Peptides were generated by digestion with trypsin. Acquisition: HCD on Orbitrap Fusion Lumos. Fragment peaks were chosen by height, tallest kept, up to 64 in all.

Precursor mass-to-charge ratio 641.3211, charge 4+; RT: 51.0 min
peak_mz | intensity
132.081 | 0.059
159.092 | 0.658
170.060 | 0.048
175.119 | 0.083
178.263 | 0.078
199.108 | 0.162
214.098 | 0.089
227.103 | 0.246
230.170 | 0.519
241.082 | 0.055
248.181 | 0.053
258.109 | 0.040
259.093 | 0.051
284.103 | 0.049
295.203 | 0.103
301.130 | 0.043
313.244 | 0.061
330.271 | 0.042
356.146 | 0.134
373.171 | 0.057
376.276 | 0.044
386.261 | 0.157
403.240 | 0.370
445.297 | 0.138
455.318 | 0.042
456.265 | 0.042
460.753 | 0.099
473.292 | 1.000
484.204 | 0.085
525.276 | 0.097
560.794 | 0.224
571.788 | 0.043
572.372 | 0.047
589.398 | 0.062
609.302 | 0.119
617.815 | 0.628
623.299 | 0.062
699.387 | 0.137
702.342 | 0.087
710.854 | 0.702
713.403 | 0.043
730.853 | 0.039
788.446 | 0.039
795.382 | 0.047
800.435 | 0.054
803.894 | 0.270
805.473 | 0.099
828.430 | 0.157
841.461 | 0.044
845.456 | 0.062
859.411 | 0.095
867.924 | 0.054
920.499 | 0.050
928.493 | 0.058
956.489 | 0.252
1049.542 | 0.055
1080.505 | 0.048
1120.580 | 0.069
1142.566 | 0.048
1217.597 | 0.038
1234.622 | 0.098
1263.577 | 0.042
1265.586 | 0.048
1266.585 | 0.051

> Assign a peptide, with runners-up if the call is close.
DK(+229.16)PEEQWWNAEDSEGK(+229.16)R
Conf.: 99%

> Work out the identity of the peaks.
[(159.092, "imm W"), (175.119, "y1"), (199.108, "int(PE-CO)"), (227.103, "int(PE)"), (230.170, "cleaved tag"), (241.082, "int(EE-H2O)"), (258.109, "int(EQ)"), (259.093, "int(EE)"), (295.203, "y3(2+)"), (301.130, "int(WN)"), (356.146, "int(PEE)"), (403.240, "y5(2+)"), (445.297, "a2"), (455.318, "int(K(+229.16)P)"), (456.265, "b2-NH3"), (460.753, "y6(2+)"), (473.292, "b2"), (484.204, "int(PEEQ)"), (525.276, "y7(2+)"), (560.794, "y8(2+)"), (571.788, "b7(2+)"), (572.372, "y3-NH3"), (589.398, "y3"), (609.302, "y9-NH3(2+)"), (617.815, "y9(2+)"), (699.387, "b4"), (702.342, "y10-NH3(2+)"), (710.854, "y10(2+)"), (713.403, "int(K(+229.16)PEE)"), (788.446, "y5-NH3"), (795.382, "y11-NH3(2+)"), (800.435, "a5"), (803.894, "y11(2+)"), (805.473, "y5"), (828.430, "b5"), (859.411, "y12-NH3(2+)"), (867.924, "y12(2+)"), (920.499, "y6"), (928.493, "a6"), (956.489, "b6"), (1049.542, "y7"), (1120.580, "y8"), (1142.566, "b7"), (1217.597, "y9-NH3"), (1234.622, "y9")]

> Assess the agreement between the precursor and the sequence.
The computed m/z is 641.3211; the error is therefore 0.0 ppm.

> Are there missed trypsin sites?
The sequence shows 1: after K16.